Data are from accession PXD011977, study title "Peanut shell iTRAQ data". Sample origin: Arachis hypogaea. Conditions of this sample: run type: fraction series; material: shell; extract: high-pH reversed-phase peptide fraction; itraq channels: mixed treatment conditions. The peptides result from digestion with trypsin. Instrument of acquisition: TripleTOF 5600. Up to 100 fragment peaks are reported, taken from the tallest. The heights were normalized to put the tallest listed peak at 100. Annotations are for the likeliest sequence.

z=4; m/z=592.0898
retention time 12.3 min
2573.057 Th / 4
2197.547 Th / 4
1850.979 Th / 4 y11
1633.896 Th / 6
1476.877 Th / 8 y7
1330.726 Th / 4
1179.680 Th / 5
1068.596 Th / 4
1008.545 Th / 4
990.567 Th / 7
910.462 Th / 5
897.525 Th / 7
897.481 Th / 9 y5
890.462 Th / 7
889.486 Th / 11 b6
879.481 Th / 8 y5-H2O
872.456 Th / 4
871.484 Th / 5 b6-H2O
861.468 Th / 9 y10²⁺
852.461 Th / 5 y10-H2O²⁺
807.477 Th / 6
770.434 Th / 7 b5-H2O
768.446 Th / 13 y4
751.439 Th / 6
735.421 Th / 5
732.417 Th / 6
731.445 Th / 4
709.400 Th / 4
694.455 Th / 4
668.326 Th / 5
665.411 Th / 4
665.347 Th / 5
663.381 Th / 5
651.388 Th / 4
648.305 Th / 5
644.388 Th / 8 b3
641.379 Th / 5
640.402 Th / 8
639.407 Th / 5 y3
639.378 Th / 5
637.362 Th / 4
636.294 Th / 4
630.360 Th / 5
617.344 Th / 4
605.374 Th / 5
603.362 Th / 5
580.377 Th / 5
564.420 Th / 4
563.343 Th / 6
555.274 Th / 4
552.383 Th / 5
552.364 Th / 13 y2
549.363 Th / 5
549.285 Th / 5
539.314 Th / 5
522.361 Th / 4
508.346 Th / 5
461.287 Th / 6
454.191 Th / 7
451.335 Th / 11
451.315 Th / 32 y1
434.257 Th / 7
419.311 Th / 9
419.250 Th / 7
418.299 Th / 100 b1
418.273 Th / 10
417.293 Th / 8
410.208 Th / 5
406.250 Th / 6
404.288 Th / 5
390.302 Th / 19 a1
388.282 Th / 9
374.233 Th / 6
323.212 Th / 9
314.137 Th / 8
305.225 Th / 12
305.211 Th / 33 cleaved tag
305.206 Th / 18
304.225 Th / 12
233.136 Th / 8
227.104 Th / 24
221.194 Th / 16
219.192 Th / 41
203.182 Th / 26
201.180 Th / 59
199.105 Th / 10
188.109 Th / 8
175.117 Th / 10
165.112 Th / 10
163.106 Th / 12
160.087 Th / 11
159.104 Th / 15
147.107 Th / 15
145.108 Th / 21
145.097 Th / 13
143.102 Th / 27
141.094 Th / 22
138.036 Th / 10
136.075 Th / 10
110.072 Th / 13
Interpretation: [+304.2054]-LPESGTFK[+304.2054]EESTK[+304.2054]
P(correct): 0.99
Mods: an iTRAQ 8-plex tag on the N-terminus, an iTRAQ 8-plex tag on K8 and an iTRAQ 8-plex tag on K13
Chemical formula: C84[13C]21H173N24[15N]3O33
Precursor error: -0.2 ppm
Share of listed intensity explained: 28%
Source protein: Patellin-3 (Ahy_A03g012295, A0A445DT01)
Protein's organism: Arachis hypogaea